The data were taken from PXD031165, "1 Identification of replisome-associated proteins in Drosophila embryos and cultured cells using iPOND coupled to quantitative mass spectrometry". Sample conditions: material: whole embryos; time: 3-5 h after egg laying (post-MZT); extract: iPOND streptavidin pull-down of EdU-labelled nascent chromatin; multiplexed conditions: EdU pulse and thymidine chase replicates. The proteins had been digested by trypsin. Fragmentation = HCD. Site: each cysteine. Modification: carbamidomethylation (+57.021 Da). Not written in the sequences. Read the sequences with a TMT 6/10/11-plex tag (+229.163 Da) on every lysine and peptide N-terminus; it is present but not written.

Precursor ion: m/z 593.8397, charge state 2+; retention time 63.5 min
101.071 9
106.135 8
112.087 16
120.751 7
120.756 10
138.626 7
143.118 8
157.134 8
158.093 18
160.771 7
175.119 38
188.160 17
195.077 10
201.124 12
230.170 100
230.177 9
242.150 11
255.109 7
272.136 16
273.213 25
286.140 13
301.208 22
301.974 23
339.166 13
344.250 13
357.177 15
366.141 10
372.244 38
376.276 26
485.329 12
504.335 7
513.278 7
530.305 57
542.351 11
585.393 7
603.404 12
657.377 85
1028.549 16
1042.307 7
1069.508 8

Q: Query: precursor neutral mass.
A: Take the m/z, subtract 1.00728, multiply what remains by 2, and you get 1185.665 Da.

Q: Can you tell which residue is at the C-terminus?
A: R, that is, arginine.

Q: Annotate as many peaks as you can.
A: 175.119 -> y1 | 530.305 -> y4 | 301.208 -> b1 | 372.244 -> b2 | 485.329 -> b3 | 542.351 -> b4 | 657.377 -> b5 | 158.093 -> y1-NH3 | 272.136 -> y2-NH3 | 513.278 -> y4-NH3 | 273.213 -> a1 | 344.250 -> a2 | 242.150 -> LQ internal | 286.140 -> LGD internal | 357.177 -> DLQ internal | 101.071 -> immonium Q | 112.087 -> immonium R-NH3 | 230.170 -> whole tag

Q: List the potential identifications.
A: AALGDLQNR
Reliability: 99%
Next best: none

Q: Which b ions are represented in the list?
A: b1, b2, b3, b4 and b5.

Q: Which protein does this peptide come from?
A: G2/mitotic-specific cyclin-B (CycB, P20439), residues 38 to 46 (shared; other genes: 1).